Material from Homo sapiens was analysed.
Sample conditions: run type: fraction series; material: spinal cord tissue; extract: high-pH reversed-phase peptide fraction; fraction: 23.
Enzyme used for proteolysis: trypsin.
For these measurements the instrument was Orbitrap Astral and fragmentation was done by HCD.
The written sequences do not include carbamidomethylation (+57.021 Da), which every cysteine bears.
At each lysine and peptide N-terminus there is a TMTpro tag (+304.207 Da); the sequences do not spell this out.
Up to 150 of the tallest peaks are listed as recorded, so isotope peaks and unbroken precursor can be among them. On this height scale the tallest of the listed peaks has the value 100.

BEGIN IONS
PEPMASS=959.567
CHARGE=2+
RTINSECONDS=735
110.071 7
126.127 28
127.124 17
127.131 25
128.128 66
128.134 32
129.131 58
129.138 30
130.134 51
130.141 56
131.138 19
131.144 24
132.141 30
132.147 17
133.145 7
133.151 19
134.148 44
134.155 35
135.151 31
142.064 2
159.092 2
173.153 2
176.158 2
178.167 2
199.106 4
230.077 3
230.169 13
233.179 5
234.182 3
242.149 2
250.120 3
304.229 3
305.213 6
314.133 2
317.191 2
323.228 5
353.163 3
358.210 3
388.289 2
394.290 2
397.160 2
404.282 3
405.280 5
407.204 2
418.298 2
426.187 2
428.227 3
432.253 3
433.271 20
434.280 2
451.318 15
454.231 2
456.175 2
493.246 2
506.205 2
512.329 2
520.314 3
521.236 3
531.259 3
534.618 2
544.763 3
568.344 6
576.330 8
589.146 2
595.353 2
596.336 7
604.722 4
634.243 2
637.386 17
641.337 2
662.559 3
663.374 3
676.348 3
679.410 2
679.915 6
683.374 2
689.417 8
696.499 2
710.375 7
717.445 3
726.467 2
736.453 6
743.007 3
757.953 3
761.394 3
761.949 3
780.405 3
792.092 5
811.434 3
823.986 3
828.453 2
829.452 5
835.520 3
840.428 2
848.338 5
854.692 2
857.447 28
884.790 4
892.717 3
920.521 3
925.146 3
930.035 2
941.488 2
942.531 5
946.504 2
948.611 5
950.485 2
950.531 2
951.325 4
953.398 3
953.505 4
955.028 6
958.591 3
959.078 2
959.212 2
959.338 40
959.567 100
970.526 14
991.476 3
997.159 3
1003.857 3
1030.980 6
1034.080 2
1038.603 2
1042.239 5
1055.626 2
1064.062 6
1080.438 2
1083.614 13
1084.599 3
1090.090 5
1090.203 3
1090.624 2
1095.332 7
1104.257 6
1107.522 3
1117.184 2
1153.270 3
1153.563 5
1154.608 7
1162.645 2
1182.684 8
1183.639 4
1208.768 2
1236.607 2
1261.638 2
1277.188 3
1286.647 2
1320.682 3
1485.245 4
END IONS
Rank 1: QYNFILVVGEK (confidence 0.99)
Intensity explained: 69%
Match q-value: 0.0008
Cleavage: one end was not made by the enzyme
Residues the ladder does not order: G9-E10
Peak assignments: 126.127 -> reporter; 127.124 -> reporter; 127.131 -> reporter; 128.128 -> reporter; 128.134 -> reporter; 129.131 -> reporter; 129.138 -> reporter; 130.134 -> reporter; 130.141 -> reporter; 131.138 -> reporter; 131.144 -> reporter; 132.141 -> reporter; 132.147 -> reporter; 133.145 -> reporter; 133.151 -> reporter; 134.148 -> reporter; 134.155 -> reporter; 135.151 -> reporter; 305.213 -> whole tag; 405.280 -> a1+; 433.271 -> b1+; 451.318 -> y1+; 568.344 -> a2+; 596.336 -> b2+; 637.386 -> y3+; 710.375 -> b3+; 736.453 -> y4+; 829.452 -> a4+; 835.520 -> y5+; 840.428 -> b4-NH3+; 857.447 -> b4+; 942.531 -> a5+; 948.611 -> y6+; 953.505 -> b5-NH3+; 959.567 -> p++; 970.526 -> b5+; 1055.626 -> a6+; 1083.614 -> b6+; 1182.684 -> b7+; 1208.768 -> y8+